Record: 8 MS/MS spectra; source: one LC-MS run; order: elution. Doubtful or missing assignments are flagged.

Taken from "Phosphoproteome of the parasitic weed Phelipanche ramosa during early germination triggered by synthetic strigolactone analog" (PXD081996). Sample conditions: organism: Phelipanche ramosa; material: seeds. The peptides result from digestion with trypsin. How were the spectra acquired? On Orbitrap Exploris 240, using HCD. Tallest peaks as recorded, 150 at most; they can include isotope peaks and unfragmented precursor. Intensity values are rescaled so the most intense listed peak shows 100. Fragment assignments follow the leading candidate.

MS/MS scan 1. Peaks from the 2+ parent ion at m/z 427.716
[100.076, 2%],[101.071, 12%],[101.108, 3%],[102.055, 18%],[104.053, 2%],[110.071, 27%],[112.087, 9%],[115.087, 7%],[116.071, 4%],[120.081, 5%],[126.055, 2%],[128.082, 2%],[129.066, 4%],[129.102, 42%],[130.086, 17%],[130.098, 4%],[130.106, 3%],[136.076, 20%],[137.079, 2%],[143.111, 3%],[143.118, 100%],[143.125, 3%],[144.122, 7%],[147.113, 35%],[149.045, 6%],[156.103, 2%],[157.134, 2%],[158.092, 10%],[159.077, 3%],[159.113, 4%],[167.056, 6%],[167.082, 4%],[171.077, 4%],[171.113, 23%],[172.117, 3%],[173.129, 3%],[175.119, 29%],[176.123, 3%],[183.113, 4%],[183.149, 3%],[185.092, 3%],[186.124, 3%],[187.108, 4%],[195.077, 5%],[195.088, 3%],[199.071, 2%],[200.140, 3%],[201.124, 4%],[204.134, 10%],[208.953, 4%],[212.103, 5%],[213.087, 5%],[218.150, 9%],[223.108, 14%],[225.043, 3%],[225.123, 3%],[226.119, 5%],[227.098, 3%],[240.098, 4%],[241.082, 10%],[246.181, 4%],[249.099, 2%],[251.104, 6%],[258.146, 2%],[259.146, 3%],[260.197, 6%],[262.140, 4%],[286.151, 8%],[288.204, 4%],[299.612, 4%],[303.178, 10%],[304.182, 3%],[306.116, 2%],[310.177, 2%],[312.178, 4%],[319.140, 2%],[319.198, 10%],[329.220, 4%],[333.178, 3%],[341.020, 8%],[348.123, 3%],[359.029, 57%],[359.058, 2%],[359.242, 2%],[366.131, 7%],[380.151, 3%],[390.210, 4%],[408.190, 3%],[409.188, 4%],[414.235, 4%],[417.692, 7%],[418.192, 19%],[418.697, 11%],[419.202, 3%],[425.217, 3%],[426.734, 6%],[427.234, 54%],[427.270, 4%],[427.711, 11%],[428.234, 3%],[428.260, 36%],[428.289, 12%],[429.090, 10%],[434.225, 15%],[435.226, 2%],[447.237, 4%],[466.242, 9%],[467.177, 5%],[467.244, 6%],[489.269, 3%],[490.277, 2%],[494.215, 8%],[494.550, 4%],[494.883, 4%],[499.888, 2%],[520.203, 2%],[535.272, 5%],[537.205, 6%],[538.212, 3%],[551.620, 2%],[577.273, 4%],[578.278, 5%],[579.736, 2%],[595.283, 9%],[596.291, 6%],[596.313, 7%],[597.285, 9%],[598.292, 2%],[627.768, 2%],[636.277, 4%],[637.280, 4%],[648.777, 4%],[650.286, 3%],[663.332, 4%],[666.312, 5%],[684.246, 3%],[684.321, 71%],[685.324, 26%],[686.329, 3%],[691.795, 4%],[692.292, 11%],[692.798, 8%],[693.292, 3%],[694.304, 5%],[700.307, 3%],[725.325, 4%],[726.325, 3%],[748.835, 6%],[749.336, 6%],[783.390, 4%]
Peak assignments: 143.118 a2 | 684.321 y6 | 129.102 y1-H2O | 147.113 y1 | 685.324 y6 M+1 | 171.113 b2 | 136.076 imm. Y | 130.086 y1-NH3 | 434.225 y4 | 319.198 y3 | 597.285 y5 | 218.150 y2 | 144.122 a2 M+1 | 366.131 internal SYD | 467.177 internal SYDT | 666.312 y6-H2O | 783.390 y7 | 201.124 y2-NH3 | 686.329 y6 M+2 | 172.117 b2 M+1 | 130.106 y1-H2O M+1 | 200.140 y2-H2O | 101.108 imm. K | 137.079 imm. Y M+1 | 598.292 y5 M+1 | 258.146 b3 | 435.226 y4 M+1
Hits:
  AVSYDTAK - high, 99%

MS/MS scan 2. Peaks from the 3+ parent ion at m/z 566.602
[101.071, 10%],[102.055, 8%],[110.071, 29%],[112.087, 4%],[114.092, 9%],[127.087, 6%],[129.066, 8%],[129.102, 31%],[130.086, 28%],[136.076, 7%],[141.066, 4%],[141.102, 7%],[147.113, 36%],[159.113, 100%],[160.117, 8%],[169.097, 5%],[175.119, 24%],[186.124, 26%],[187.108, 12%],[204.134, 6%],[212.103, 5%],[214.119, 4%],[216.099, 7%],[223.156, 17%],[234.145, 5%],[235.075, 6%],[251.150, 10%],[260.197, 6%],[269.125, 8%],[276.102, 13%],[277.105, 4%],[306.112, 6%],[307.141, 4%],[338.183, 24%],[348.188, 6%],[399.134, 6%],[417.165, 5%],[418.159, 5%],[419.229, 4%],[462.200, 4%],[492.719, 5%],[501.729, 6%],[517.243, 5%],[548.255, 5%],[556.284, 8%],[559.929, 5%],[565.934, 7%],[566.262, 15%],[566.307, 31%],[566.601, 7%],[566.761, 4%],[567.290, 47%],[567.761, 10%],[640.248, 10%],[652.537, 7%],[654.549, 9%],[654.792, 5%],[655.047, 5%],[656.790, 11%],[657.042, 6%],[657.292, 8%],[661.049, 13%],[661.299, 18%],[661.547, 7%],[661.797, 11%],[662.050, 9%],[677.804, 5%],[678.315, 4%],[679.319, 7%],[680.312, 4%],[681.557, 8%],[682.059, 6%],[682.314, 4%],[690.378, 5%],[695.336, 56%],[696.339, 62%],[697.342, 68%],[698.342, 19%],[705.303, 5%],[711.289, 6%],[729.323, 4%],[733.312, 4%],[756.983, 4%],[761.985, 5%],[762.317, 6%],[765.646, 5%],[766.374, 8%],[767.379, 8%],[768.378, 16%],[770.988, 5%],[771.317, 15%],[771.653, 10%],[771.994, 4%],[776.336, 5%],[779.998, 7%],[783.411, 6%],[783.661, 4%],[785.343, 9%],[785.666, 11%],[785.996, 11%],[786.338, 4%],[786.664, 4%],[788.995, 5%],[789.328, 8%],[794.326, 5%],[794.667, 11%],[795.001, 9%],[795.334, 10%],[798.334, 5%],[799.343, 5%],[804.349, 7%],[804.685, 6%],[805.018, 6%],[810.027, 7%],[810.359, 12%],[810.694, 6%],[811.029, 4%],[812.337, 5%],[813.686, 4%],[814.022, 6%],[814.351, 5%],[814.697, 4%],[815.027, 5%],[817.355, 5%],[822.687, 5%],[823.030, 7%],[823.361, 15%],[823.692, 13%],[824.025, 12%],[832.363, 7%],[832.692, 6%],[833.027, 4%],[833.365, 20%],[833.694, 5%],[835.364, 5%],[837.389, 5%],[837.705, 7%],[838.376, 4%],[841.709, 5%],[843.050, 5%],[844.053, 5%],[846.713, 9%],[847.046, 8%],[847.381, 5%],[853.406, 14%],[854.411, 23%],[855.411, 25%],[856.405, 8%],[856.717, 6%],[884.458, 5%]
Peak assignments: no ion series assigned
Hits: not identified

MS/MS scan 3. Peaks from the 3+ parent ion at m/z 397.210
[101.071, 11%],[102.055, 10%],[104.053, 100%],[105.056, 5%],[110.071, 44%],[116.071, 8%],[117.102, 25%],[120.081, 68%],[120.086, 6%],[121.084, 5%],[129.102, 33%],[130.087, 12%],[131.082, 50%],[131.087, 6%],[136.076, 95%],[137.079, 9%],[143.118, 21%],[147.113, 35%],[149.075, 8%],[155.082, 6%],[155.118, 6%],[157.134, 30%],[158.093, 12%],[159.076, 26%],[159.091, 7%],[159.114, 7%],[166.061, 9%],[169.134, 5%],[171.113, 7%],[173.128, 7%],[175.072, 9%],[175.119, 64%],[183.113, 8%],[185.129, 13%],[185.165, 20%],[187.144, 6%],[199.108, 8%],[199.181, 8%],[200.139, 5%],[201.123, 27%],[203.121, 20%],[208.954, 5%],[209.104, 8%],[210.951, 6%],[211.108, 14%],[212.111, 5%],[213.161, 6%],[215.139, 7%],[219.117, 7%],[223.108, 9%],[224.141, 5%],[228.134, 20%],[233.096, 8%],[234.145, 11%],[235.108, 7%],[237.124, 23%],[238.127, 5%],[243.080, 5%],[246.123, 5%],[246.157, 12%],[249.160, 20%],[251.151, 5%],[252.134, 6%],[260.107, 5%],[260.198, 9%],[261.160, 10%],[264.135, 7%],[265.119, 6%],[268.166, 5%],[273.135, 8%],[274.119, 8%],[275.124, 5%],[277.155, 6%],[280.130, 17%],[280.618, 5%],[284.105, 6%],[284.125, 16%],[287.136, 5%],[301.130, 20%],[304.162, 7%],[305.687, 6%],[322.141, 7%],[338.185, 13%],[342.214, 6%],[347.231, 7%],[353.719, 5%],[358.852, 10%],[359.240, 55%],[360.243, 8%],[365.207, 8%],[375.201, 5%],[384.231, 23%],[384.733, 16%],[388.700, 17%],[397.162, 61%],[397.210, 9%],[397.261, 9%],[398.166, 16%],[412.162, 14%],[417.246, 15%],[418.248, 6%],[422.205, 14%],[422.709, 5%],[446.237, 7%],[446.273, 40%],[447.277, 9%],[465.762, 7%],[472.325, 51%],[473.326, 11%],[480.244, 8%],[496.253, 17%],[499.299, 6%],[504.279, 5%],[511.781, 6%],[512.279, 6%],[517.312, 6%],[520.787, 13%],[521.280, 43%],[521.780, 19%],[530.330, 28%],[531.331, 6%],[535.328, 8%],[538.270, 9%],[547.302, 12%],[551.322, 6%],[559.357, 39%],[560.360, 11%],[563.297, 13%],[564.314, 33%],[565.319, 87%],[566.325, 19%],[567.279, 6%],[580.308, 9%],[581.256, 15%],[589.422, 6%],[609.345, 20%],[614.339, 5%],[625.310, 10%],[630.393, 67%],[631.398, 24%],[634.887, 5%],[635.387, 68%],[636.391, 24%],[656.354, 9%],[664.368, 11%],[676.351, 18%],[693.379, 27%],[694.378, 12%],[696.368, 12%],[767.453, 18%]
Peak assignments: 104.053 imm. M | 136.076 imm. Y | 630.393 y6 | 175.119 y1 | 359.240 y3 | 110.071 imm. H | 521.280 y9-NH3^2 | 446.273 y4 | 559.357 y5 | 631.398 y6 M+1 | 384.231 y7^2 | 521.780 y9-NH3^2 M+1 | 767.453 y7 | 384.733 y7^2 M+1 | 520.787 y9-H2O^2 | 246.157 y2 | 158.093 y1-NH3 | 101.071 imm. Q | 560.360 y5 M+1 | 447.277 y4 M+1 | 137.079 imm. Y M+1 | 397.210 precursor^3 | 360.243 y3 M+1 | 465.762 y8^2 | 342.214 y3-NH3 | 280.618 b4^2 | 243.080 b2-NH3 | 105.056 imm. M M+1 | 260.107 b2
Hits:
  MQYHALSLAR - high, 99%

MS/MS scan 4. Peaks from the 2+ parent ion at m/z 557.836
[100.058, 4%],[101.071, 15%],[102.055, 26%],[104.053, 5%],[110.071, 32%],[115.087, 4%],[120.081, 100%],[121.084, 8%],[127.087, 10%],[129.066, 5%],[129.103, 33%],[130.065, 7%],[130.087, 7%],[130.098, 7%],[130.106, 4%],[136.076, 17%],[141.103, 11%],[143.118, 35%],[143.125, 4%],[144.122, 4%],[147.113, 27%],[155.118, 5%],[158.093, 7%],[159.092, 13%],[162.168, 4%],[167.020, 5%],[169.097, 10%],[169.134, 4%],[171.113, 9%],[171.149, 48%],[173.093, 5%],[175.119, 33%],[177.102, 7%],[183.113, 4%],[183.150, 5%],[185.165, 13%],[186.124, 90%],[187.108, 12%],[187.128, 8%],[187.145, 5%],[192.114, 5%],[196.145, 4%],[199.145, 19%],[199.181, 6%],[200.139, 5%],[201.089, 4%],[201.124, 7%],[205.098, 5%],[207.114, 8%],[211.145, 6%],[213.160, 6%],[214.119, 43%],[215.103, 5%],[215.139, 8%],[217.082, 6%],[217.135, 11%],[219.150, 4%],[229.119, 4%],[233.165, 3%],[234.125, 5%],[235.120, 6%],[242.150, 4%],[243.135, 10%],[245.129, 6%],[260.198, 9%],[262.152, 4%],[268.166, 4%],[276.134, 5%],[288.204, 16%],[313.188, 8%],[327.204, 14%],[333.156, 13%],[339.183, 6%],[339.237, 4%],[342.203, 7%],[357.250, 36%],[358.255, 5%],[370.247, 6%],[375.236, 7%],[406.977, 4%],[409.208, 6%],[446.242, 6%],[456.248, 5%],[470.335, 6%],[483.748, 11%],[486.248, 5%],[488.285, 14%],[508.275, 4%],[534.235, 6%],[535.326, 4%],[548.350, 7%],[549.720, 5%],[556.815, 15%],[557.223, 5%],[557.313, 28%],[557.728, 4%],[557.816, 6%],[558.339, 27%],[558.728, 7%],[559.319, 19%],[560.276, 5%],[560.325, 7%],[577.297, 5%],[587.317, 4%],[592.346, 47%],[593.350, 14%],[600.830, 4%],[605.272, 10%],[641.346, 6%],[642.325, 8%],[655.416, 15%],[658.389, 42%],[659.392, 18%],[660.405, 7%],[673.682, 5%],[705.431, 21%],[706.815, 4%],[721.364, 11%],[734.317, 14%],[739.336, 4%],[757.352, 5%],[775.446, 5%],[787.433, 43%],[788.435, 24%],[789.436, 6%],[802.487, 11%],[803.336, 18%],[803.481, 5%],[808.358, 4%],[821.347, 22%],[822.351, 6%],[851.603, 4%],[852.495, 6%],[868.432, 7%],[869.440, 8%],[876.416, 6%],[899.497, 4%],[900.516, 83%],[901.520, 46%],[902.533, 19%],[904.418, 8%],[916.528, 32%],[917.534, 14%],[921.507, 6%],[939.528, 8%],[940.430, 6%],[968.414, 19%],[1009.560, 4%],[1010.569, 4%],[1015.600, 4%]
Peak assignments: 120.081 imm. F | 171.149 a2 | 357.250 y3 | 129.103 y1-H2O | 916.528 y8 | 147.113 y1 | 199.145 b2 | 655.416 y6 | 917.534 y8 M+1 | 333.156 internal NFA | 802.487 y7 | 260.198 y2 | 313.188 b3 | 121.084 imm. F M+1 | 130.087 y1-NH3 | 470.335 y4 | 446.242 internal FANL | 358.255 y3 M+1 | 1015.600 y9 | 899.497 y8-NH3 | 339.237 y3-H2O
Hits:
  VVNFANLPIK - fairly high, 95%

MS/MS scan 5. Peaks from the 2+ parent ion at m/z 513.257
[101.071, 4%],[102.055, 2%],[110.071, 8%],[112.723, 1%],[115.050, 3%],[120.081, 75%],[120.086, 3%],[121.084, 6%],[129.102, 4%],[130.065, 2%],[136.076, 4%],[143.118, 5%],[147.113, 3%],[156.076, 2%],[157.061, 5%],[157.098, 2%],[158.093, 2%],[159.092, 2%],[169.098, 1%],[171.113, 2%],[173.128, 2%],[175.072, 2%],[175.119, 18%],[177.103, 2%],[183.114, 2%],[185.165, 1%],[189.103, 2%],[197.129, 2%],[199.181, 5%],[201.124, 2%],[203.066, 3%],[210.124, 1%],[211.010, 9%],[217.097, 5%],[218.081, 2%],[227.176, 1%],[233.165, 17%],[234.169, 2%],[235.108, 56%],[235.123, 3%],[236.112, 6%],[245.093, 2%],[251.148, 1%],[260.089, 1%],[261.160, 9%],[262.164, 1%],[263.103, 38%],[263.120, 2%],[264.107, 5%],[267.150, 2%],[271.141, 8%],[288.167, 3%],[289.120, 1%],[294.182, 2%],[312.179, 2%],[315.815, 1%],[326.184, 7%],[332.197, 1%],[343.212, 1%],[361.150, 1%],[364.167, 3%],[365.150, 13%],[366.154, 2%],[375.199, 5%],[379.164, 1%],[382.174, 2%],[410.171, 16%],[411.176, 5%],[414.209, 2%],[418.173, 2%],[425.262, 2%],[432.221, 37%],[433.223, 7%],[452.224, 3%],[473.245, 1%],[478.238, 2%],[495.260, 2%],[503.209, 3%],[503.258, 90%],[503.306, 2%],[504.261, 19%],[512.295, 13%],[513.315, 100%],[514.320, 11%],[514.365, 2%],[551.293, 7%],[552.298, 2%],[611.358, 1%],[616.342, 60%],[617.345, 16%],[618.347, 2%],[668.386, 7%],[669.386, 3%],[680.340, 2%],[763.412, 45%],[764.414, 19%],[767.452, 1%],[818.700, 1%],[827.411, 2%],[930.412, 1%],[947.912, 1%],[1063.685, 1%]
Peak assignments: 503.258 y5 | 120.081 imm. F | 616.342 y6 | 235.108 a2 | 763.412 y7 | 263.103 b2 | 432.221 y4 | 504.261 y5 M+1 | 764.414 y7 M+1 | 233.165 internal FL-CO | 410.171 b3 | 617.345 y6 M+1 | 261.160 internal FL | 433.223 y4 M+1 | 121.084 imm. F M+1 | 236.112 a2 M+1 | 264.107 b2 M+1 | 375.199 y3 | 411.176 b3 M+1 | 129.102 y1-H2O | 147.113 y1 | 245.093 b2-H2O | 618.347 y6 M+2 | 234.169 internal FL-CO M+1 | 414.209 y4-H2O | 382.174 a3 | 262.164 internal FL M+1 | 332.197 internal FLA
Hits:
  DFFLAGNNK - high, 98%

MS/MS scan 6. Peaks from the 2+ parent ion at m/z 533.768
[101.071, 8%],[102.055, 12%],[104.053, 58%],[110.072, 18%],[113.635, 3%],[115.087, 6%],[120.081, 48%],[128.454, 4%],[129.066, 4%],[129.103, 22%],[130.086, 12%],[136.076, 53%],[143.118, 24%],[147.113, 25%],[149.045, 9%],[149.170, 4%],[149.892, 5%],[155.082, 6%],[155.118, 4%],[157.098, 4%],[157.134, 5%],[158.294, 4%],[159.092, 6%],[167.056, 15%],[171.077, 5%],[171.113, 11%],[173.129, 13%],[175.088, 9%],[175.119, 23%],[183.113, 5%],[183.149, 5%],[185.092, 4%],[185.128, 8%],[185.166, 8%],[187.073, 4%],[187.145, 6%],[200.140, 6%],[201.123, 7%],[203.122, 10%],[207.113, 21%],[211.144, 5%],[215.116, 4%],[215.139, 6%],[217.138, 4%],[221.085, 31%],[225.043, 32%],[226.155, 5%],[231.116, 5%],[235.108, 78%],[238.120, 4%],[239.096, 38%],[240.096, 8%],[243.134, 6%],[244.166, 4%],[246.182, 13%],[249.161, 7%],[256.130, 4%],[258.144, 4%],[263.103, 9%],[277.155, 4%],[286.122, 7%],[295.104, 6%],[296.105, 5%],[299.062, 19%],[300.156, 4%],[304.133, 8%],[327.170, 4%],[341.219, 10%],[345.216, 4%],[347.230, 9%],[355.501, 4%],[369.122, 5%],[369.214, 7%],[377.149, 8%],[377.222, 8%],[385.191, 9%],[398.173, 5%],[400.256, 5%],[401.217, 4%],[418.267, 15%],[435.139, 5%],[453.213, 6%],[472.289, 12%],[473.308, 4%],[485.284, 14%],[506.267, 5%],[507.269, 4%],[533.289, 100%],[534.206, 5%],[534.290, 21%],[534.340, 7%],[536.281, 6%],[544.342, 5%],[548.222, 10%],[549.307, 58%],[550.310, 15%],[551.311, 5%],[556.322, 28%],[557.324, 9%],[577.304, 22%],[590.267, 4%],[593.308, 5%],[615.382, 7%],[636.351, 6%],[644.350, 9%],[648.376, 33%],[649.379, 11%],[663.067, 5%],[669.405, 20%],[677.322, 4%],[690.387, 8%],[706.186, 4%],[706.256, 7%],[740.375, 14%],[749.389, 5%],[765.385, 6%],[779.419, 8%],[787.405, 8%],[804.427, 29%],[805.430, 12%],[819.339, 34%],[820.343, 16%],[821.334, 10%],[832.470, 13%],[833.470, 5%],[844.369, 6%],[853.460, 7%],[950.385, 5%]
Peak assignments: no ion series assigned
Hits: unassigned

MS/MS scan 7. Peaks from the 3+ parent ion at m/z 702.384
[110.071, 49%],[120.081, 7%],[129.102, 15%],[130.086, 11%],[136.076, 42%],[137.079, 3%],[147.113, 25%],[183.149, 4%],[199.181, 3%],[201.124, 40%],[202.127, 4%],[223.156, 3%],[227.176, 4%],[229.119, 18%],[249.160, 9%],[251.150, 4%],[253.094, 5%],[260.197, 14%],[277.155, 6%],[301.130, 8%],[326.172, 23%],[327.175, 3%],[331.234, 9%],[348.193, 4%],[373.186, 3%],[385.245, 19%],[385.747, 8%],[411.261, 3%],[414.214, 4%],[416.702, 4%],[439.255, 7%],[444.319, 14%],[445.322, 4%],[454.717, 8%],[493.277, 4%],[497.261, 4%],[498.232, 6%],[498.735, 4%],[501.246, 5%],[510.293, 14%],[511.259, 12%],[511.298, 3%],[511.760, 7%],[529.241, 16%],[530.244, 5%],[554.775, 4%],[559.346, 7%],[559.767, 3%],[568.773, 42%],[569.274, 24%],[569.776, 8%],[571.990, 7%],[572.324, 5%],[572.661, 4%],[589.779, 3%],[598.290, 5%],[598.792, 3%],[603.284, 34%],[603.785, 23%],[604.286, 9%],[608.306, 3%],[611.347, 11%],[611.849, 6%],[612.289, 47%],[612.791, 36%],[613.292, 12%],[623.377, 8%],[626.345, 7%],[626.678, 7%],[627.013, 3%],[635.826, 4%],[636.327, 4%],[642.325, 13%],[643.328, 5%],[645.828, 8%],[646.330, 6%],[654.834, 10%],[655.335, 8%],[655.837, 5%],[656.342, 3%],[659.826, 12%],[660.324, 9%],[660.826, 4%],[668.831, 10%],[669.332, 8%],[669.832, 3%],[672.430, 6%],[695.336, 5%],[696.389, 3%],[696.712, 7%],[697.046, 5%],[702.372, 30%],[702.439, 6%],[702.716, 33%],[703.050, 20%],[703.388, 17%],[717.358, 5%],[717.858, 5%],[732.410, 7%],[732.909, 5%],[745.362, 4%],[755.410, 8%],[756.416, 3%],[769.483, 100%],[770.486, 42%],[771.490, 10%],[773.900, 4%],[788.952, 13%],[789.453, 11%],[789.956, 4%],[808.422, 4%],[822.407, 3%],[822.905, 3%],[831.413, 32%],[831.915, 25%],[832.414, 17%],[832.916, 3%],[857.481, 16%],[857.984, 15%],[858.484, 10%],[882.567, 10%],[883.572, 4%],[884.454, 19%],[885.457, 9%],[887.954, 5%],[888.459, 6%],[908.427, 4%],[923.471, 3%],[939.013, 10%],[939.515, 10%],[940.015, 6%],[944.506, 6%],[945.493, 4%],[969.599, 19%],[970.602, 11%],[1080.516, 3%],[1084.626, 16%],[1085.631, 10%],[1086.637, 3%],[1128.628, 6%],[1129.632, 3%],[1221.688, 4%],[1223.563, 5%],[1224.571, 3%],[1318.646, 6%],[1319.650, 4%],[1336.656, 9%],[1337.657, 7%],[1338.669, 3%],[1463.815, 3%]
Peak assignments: no ion series assigned
Hits: no confident match

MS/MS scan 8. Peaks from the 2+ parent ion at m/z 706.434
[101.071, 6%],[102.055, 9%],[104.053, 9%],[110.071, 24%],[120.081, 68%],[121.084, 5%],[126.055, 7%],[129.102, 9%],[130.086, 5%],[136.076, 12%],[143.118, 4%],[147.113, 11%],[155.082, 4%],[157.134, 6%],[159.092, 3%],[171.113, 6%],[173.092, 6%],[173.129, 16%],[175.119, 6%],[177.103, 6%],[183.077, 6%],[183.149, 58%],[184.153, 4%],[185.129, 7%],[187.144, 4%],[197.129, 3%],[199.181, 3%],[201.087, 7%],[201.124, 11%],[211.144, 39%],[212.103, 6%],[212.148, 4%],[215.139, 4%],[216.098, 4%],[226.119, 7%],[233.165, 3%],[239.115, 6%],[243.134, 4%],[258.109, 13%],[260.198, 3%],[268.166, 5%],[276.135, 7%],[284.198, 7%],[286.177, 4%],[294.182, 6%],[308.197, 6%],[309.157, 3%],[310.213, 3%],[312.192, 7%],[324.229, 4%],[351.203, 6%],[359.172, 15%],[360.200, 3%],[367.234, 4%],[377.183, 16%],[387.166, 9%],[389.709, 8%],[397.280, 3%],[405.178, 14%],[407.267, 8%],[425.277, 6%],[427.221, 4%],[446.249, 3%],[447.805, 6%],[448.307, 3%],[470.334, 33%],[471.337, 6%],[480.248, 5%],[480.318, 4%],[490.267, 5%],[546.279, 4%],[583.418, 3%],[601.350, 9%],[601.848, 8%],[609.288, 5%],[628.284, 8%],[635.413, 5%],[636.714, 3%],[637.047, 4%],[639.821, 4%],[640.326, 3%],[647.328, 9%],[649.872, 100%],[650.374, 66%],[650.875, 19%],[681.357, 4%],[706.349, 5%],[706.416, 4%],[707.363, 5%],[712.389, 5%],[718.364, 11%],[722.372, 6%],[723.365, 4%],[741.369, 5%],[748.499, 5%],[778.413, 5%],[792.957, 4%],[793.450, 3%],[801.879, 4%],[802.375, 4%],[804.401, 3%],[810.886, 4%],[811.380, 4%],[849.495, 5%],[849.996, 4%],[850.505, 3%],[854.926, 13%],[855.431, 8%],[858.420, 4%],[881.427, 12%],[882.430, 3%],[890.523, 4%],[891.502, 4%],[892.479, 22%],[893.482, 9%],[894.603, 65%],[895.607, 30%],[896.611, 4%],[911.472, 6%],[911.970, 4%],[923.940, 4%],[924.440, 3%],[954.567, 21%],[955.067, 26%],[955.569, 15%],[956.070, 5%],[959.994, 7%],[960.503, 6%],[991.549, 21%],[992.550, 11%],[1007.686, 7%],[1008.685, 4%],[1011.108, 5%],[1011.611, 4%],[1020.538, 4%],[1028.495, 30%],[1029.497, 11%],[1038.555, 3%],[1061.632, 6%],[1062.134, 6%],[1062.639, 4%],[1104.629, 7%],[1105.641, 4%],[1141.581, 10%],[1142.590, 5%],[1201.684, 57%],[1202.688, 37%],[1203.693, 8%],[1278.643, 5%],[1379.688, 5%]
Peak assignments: 120.081 imm. F | 894.603 y8 | 470.334 y4 | 895.607 y8 M+1 | 377.183 a4 | 405.178 b4 | 258.109 b3 | 147.113 y1 | 387.166 b4-H2O | 129.102 y1-H2O | 102.055 a1 | 1007.686 y9 | 201.087 b2 | 312.192 internal IPT | 276.135 internal AGF | 447.805 y8^2 | 471.337 y4 M+1 | 425.277 internal IPTL | 173.092 a2 | 183.077 b2-H2O | 294.182 internal IPT-H2O | 121.084 imm. F M+1 | 130.086 y1-NH3 | 635.413 internal PTLLPL | 896.611 y8 M+2 | 324.229 internal LLP | 1008.685 y9 M+1 | 583.418 y5 | 260.198 y2 | 448.307 y8^2 M+1
Hits:
  EAGFIPTLLPLLK - low, 45%
  EAGFIPTILPLLK - low, 45%
The sequence fits with Ile and with Leu.